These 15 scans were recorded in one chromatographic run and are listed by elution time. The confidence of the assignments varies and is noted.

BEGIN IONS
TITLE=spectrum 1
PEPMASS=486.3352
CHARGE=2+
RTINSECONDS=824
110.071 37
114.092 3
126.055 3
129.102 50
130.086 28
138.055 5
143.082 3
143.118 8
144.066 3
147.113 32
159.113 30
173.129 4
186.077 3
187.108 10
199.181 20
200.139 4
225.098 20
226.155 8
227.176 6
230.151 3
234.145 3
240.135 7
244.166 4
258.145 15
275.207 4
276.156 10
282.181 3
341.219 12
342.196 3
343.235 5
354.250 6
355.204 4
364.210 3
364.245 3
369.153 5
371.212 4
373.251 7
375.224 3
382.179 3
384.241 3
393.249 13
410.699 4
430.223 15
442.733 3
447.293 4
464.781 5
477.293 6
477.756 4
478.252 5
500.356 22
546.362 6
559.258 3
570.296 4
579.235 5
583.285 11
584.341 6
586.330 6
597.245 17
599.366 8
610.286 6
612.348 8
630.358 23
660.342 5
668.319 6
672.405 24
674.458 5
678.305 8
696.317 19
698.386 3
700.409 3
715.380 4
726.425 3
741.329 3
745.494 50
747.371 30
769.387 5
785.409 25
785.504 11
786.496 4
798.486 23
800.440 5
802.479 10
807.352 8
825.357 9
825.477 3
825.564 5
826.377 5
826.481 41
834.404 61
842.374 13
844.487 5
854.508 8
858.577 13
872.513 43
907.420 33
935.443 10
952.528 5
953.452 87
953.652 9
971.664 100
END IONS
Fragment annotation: 147.113 is y(1), 275.207 is y(2), 447.293 is y(4), 546.362 is y(5), 674.458 is y(6), 745.494 is y(7), 373.251 is y(7)++, 858.577 is y(8), 227.176 is b(2), 825.564 is b(8), 129.102 is y(1)-H2O, 130.086 is y(1)-NH3, 364.245 is y(7)-H2O++, 199.181 is a(2), 971.664 is parent
Proposed peptide: IIAKVTAKK (highly likely, 90%)
Bonds covered: 7 of 8
Further peaks fit a co-eluting peptide: HSSGPMVEK (2+), giving 225.098 is b(2), 276.156 is y(2), 369.153 is b(4), 375.224 is y(3), 597.245 is b(6), 660.342 is y(6), 696.317 is b(7), 747.371 is y(7), 825.357 is b(8), 834.404 is y(8)

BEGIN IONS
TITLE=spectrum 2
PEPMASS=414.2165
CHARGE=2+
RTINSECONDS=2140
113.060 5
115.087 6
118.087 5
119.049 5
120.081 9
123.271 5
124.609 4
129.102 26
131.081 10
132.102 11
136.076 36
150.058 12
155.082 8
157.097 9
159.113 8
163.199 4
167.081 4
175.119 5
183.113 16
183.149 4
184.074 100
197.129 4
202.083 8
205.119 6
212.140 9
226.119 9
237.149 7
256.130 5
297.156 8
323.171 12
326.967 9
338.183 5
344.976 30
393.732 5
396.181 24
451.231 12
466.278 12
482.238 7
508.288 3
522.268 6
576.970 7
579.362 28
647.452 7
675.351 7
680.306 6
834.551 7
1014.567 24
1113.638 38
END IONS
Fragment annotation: 118.087 is y(1), 205.119 is y(2), 155.082 is b(2), 226.119 is b(3), 323.171 is b(4), 451.231 is b(5), 522.268 is b(6)
Proposed peptide: GPAPQATSV (highly likely, 90%)
Bonds covered: 7 of 8

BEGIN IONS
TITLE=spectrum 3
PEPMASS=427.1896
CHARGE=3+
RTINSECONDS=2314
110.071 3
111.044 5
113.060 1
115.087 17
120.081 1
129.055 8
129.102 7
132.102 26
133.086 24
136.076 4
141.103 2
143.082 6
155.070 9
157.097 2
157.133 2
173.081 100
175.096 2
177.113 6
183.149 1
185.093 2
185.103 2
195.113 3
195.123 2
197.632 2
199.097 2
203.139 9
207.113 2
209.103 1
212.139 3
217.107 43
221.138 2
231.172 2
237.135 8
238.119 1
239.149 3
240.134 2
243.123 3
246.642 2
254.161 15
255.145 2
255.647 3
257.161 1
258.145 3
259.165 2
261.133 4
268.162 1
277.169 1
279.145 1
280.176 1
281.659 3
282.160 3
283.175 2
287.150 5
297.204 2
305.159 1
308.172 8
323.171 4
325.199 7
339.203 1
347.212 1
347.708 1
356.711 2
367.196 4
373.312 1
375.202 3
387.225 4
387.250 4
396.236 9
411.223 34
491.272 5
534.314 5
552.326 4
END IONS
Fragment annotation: no ion series assigned
Proposed peptide: no confident match

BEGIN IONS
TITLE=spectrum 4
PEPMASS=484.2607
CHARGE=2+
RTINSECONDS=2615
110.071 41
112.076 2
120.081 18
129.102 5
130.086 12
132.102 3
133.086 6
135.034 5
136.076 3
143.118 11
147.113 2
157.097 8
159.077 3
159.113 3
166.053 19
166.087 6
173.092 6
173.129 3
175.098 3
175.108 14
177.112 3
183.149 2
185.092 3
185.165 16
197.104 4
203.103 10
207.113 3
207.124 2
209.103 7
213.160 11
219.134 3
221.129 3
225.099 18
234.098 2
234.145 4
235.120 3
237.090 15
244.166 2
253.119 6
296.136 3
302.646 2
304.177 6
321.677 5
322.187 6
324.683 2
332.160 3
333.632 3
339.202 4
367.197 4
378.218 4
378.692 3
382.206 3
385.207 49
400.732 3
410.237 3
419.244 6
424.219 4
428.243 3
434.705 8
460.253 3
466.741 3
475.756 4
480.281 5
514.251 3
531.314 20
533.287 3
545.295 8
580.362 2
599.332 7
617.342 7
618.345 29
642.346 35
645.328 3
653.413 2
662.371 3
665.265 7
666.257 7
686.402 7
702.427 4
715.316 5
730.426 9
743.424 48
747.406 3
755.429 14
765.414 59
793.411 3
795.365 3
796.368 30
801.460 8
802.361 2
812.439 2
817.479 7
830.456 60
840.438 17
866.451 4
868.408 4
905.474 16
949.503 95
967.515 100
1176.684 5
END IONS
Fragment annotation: no ion series assigned
Proposed peptide: no reliable match

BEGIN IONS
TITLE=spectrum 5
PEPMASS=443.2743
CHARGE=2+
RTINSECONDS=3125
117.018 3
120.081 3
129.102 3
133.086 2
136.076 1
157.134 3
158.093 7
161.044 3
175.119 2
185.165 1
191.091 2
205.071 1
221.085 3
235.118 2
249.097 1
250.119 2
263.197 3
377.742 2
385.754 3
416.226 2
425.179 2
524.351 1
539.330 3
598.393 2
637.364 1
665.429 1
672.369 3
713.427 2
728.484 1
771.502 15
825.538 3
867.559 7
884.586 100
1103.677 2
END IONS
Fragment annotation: no ion series assigned
Proposed peptide: not identified

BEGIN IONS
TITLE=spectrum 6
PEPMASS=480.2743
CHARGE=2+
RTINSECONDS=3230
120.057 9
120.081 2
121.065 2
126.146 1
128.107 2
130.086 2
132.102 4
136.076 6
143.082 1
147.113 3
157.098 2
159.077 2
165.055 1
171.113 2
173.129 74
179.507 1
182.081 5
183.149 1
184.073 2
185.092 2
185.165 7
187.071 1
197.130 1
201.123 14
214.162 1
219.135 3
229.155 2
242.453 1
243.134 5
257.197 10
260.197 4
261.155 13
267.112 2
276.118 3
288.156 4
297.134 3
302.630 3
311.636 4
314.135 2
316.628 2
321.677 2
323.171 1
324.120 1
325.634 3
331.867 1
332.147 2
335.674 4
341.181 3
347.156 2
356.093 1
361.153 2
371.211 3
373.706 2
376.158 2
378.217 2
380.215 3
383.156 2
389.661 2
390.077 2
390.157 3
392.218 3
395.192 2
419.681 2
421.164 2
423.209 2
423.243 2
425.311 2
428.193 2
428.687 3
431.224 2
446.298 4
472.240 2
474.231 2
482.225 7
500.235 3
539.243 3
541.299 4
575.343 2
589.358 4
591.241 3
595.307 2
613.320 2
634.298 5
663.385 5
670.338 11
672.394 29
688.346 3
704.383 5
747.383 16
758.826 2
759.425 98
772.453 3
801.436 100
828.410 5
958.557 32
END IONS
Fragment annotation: 147.113 is y(1), 260.197 is y(2), 446.298 is y(4), 575.343 is y(5), 672.394 is y(6), 759.425 is y(7), 380.215 is y(7)++, 201.123 is b(2), 288.156 is b(3), 130.086 is y(1)-NH3, 371.211 is y(7)-H2O++, 173.129 is a(2), 314.135 is int(SPE)
Proposed peptide: TVSPESVLK (more likely than not, 75%); else SLSPEKVLS (less likely, 20%)
The fragments do not clearly separate these candidates.

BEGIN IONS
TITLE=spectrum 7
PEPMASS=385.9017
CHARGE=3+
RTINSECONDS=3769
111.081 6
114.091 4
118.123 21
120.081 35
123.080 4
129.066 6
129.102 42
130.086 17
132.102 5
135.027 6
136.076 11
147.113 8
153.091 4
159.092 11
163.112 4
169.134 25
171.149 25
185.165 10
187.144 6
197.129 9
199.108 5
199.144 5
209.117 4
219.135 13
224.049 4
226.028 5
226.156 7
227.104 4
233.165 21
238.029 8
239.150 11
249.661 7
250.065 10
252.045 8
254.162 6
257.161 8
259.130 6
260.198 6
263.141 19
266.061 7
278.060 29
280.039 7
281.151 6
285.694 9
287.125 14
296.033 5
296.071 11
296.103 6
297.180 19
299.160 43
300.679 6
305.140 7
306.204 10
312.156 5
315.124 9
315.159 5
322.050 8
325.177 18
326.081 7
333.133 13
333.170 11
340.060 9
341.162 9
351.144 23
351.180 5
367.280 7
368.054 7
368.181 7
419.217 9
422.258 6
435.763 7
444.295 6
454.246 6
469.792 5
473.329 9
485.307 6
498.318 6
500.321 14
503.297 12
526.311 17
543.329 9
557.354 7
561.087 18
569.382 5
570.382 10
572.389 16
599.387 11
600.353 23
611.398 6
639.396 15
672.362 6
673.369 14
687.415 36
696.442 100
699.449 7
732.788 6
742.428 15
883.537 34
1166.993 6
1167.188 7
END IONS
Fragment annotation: 147.113 is y(1), 260.198 is y(2), 503.297 is y(4), 600.353 is y(5), 300.679 is y(5)++, 742.428 is y(7), 435.763 is y(8)++, 485.307 is b(5), 129.102 is y(1)-H2O, 130.086 is y(1)-NH3, 159.092 is W immonium
Proposed peptide: ATLKAAPGWLK (highly likely, 90%)
Bonds covered: 7 of 10

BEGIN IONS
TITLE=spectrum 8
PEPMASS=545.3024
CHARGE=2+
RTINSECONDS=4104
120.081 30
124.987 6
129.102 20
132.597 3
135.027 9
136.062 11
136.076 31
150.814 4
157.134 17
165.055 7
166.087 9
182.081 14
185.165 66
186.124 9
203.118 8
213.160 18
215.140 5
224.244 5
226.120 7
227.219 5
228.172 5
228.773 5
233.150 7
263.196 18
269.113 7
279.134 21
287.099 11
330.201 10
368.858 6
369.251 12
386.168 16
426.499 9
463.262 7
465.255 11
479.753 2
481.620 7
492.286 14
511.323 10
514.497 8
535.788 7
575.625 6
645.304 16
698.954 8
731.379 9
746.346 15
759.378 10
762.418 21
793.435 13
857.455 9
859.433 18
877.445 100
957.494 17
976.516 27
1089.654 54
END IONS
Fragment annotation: 233.150 is y(2), 492.286 is y(4), 762.418 is y(7), 877.445 is y(8), 976.516 is y(9), 213.160 is b(2), 857.455 is b(8), 479.753 is b(9)++, 215.140 is y(2)-H2O, 859.433 is y(8)-H2O, 185.165 is a(2), 287.099 is int(DGN), 386.168 is int(VDGN)
Proposed peptide: IVDGNVKMTL (almost certain, 98%)
Bonds covered: 6 of 9

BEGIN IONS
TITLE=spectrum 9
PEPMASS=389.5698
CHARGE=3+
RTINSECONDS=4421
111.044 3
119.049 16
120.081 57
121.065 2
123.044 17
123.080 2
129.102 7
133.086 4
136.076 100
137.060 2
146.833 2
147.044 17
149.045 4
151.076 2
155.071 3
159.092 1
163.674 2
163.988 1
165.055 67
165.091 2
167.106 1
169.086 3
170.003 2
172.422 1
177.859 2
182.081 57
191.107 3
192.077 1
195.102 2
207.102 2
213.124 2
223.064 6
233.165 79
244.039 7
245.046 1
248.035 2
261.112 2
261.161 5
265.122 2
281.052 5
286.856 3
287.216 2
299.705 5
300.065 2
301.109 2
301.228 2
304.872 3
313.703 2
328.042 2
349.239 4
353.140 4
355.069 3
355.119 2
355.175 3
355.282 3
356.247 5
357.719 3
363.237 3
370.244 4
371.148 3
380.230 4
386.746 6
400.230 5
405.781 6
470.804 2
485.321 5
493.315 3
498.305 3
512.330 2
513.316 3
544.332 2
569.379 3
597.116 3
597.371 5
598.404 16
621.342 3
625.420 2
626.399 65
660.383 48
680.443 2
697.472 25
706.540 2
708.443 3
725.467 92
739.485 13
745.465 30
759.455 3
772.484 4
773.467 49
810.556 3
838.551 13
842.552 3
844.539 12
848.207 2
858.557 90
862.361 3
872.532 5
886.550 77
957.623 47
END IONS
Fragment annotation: 182.081 is y(1), 129.102 is b(2)++, 626.399 is b(6), 313.703 is b(6)++, 725.467 is b(7), 363.237 is b(7)++, 872.532 is b(8), 493.315 is b(9)++, 708.443 is b(7)-NH3, 598.404 is a(6), 697.472 is a(7), 844.539 is a(8), 120.081 is F immonium, 136.076 is Y immonium
Proposed peptide: KKSGKPVFIY (more likely than not, 65%); else FIKDRILVY (less likely, 10%); else something else (less likely, 25%)
The fragments do not clearly separate these candidates.

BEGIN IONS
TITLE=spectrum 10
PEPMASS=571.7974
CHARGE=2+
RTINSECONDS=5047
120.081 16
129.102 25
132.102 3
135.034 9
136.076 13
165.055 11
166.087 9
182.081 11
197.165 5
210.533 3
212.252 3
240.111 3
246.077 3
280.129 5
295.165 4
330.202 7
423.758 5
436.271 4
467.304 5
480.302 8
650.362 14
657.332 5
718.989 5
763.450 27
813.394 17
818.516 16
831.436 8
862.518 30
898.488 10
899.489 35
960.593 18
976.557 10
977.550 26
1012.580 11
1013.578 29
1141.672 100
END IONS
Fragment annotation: no ion series assigned
Proposed peptide: no confident match

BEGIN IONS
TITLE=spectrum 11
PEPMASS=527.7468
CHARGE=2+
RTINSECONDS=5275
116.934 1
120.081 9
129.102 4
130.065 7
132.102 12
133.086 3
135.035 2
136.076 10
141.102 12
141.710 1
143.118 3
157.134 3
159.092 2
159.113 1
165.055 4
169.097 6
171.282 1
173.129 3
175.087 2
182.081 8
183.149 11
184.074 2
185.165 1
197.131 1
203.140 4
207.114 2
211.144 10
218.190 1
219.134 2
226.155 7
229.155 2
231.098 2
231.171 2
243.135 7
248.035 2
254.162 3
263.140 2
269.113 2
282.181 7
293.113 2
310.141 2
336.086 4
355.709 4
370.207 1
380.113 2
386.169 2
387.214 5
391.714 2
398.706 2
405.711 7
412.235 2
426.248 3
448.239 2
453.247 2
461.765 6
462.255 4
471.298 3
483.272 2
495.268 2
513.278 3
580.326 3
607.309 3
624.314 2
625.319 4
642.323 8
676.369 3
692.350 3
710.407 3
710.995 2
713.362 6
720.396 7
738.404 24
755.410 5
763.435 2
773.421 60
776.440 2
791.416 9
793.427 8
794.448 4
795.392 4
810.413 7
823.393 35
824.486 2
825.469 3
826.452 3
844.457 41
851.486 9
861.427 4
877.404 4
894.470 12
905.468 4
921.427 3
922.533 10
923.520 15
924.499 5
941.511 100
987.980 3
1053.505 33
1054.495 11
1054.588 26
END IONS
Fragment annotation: no ion series assigned
Proposed peptide: no peptide assigned

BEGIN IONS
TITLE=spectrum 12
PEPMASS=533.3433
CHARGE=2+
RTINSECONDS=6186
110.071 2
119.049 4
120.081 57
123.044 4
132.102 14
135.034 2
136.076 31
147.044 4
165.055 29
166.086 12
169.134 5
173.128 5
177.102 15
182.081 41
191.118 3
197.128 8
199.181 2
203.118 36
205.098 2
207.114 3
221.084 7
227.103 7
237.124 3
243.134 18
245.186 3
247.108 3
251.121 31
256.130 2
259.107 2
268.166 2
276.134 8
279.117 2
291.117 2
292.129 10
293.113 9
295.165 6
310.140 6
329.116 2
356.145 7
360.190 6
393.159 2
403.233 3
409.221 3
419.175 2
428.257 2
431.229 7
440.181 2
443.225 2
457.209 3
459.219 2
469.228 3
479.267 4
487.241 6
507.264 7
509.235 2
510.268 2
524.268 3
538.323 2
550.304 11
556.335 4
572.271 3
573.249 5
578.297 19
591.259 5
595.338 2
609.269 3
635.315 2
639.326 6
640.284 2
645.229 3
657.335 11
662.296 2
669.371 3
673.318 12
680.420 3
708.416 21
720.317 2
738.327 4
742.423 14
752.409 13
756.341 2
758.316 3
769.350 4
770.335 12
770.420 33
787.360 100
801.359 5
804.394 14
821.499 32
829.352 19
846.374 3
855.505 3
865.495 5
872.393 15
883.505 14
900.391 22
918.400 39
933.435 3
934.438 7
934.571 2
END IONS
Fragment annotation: no ion series assigned
Proposed peptide: no peptide assigned

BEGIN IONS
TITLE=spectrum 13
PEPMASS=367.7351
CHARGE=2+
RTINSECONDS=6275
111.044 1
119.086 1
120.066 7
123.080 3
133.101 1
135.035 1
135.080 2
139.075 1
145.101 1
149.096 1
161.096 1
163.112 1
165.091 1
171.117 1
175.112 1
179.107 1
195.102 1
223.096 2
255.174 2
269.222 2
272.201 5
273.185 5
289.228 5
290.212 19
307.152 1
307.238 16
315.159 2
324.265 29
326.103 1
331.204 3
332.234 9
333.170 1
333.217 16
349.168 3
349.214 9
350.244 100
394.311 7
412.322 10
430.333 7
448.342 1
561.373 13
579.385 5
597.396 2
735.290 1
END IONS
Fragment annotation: no ion series assigned
Proposed peptide: unidentified

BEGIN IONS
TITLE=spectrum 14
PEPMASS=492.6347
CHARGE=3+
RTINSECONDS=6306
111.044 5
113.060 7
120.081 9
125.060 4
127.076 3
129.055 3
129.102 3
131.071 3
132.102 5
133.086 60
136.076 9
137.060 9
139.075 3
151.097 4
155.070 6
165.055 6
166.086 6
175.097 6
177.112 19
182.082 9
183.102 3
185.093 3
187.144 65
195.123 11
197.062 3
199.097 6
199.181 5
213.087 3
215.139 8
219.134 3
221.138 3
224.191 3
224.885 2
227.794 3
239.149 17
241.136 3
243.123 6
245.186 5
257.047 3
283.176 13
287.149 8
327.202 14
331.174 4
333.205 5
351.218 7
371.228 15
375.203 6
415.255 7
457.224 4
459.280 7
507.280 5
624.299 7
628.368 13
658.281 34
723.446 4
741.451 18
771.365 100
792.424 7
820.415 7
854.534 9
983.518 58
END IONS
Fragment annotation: no ion series assigned
Proposed peptide: no peptide assigned

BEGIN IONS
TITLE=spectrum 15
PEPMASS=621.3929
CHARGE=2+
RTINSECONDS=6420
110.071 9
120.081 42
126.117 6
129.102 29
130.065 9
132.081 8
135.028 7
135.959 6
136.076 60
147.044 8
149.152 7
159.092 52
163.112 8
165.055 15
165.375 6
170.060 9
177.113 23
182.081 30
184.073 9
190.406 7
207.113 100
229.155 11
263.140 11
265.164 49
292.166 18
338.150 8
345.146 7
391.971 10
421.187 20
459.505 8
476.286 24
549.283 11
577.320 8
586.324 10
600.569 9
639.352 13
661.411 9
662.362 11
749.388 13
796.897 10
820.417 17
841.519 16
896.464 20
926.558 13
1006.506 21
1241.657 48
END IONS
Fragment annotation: no ion series assigned
Proposed peptide: unassigned
Some peaks fit a peptide that may have been co-isolated: SFWAYKIYY (2+), giving 182.081 is y(1), 345.146 is y(2), 421.187 is b(3), 586.324 is y(4), 749.388 is y(5), 896.464 is b(7), 1006.506 is y(7)

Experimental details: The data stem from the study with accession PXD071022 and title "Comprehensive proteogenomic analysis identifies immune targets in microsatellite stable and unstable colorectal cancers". This sample is of Homo sapiens origin. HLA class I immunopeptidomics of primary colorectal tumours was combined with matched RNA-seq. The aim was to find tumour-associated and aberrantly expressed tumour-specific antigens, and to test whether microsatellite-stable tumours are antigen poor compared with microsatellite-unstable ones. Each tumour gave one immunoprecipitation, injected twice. Which protease was used? None; the peptides were measured undigested. Mass spectrometer used: Orbitrap Ascend.